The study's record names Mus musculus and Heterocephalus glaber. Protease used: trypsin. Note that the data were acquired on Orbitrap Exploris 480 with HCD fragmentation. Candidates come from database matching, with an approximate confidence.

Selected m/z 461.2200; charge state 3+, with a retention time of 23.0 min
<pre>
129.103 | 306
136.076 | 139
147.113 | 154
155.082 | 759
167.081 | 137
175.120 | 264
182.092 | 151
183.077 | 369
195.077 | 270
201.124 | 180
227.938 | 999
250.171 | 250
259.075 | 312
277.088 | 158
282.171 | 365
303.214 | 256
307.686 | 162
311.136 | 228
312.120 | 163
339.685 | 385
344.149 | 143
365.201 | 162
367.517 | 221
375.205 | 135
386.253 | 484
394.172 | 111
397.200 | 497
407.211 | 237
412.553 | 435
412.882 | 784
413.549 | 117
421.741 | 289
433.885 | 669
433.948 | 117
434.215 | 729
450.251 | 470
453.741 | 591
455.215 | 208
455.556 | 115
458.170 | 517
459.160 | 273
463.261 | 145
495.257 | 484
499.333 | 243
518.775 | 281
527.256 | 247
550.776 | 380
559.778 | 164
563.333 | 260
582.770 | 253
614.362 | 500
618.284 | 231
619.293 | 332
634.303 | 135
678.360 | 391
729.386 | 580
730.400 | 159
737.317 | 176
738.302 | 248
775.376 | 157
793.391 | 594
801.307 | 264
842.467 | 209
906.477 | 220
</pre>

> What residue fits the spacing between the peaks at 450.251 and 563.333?
Peak-to-peak difference 113.082; matches leucine or isoleucine (L/I), residue mass 113.084.

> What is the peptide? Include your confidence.
* QAEM[+15.9949]LDDLM[+15.9949]KR - confident

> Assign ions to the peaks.
175.120 (y1), 182.092 (b2-H2O), 183.077 (b2-NH3), 250.171 (y4-CH4SO²⁺), 282.171 (y4²⁺), 303.214 (y2), 307.686 (y5-CH4SO²⁺), 311.136 (b3-H2O), 312.120 (b3-NH3), 339.685 (y5²⁺), 344.149 (internal LDD), 365.201 (y6-CH4SO²⁺), 386.253 (y3-CH4SO), 397.200 (y6²⁺), 421.741 (y7-CH4SO²⁺), 450.251 (y3), 453.741 (y7²⁺), 455.215 (parent-H2O³⁺), 458.170 (b4-H2O), 459.160 (b4-NH3), 495.257 (y8-CH4SO²⁺), 499.333 (y4-CH4SO), 527.256 (y8²⁺), 563.333 (y4), 582.770 (y9-H2O²⁺), 614.362 (y5-CH4SO), 618.284 (y10-H2O²⁺), 678.360 (y5), 775.376 (y6-H2O), 793.391 (y6), 801.307 (b7-H2O), 906.477 (y7)

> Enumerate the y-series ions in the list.
y1, y2, y3, y4, y5, y6, y7 and y8.